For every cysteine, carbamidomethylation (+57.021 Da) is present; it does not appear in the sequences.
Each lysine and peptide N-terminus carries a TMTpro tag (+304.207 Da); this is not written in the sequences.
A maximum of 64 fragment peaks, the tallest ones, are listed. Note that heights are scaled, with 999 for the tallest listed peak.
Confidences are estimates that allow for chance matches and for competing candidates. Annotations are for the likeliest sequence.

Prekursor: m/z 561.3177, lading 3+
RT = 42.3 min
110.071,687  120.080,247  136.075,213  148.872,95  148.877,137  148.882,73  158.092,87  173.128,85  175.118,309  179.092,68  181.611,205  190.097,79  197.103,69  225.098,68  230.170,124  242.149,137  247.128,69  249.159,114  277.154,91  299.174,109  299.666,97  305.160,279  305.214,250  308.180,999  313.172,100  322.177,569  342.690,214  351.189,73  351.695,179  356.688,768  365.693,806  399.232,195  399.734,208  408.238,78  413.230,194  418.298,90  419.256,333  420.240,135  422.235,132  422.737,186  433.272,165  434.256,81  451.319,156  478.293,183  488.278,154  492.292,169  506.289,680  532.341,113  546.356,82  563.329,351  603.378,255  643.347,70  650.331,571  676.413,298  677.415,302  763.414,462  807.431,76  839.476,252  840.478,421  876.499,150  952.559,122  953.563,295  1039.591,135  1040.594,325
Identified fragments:
y1 +R: 175.118
y4 +GIF: 492.292
y5 +A: 563.329
y6 +L: 676.413
y7 +Y: 839.476
y7++: 420.240
y8 +L: 952.559
y9 +S: 1039.591
b1 +N: 419.256
b2 +S: 506.289
b3 +H: 643.347
b3++: 322.177
b4++ +S: 365.693
b5++ +L: 422.235
y1-NH3: 158.092
y2-NH3: 305.160
b2-H2O: 488.278
b3-H2O++: 313.172
b4-H2O++: 356.688
b5-H2O++: 413.230
a2: 478.293
int SH-CO: 197.103
int SH: 225.098
int LAG: 242.149
int LY-CO: 249.159
int LY: 277.154
imm(H): 110.071
imm(F): 120.080
imm(Y): 136.075
tag ion: 305.214
Sequence: NSHSLYLAGIFR (prob. 0.99)
PTMs: only the fixed ones | Error: +2.4 ppm | Matched intensity: 54% | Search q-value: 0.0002 | Protein: Coatomer subunit gamma-2 (COPG2, Q9UBF2) | Protein positions: 821-832 | Measured neutral mass: 1680.931 Da

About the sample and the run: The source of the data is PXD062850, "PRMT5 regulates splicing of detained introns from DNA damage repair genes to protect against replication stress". Source organism: Homo sapiens. Sample conditions: material: Merkel cell carcinoma cells. Enzyme used for proteolysis: trypsin. Fragment spectra were generated by HCD and measured on Orbitrap Eclipse.